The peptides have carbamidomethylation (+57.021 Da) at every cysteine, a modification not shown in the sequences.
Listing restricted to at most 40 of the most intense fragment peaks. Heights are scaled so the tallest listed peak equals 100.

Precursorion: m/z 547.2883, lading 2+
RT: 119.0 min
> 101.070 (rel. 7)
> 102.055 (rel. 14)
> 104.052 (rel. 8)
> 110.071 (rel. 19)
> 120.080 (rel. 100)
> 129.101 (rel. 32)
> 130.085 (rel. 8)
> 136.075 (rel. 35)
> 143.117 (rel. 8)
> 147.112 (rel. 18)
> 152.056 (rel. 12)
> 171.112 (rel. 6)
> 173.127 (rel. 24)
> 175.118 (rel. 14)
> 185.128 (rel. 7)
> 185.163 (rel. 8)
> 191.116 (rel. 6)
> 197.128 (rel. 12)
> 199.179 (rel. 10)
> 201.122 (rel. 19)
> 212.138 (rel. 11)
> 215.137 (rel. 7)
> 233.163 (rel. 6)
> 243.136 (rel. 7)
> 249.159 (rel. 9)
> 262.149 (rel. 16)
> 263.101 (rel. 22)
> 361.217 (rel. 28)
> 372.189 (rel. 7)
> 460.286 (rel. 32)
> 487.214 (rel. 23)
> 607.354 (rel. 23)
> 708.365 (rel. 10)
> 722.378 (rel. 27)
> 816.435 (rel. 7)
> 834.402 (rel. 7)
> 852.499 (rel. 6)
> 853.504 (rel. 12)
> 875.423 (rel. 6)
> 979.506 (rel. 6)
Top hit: [-17.0265]-QLFDFVVSR
Match confidence: 99%
Not ruled out: none close
Mods: cyclisation to pyroglutamate on the N-terminus | Formula: C52H76N12O14 | Intensity explained: 49% | Backbone bonds with an ion: 6 of 8 | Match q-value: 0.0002
Labelled peaks: immonium Q (101.07), immonium F (120.08), y1+ (175.12), a2+ (197.13), y2+ (262.15), internal FD (263.10), y3+ (361.22), b3+ (372.19), y4+ (460.29), b4+ (487.21), y5+ (607.35), y6+ (722.38)

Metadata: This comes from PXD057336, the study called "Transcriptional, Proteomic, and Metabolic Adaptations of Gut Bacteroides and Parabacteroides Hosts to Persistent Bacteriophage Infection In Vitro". Protease: trypsin. Instrument and fragmentation method: Orbitrap Exploris 480, HCD.